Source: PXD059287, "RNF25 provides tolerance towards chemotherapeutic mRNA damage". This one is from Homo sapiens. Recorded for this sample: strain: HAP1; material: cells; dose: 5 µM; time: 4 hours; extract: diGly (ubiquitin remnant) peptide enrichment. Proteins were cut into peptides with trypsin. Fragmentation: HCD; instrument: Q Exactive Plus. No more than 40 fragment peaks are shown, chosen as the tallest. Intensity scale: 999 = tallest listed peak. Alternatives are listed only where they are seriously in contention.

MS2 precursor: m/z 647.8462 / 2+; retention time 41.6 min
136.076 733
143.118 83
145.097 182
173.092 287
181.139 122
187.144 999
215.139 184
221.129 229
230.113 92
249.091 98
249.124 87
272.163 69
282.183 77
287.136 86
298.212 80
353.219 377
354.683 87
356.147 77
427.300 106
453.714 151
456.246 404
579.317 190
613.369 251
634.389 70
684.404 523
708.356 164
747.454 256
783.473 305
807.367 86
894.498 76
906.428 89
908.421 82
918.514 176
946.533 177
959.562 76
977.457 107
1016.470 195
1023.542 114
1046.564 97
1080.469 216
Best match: TAVEM(+15.99)LQNQLK(+4.03) (confidence 0.45)
Neutral mass: 1293.678 Da
Fragment assignments:
- 145.097: a2
- 173.092: b2
- 272.163: b3
- 634.389: y5
- 747.454: y6
- 894.498: y7
- 1023.542: y8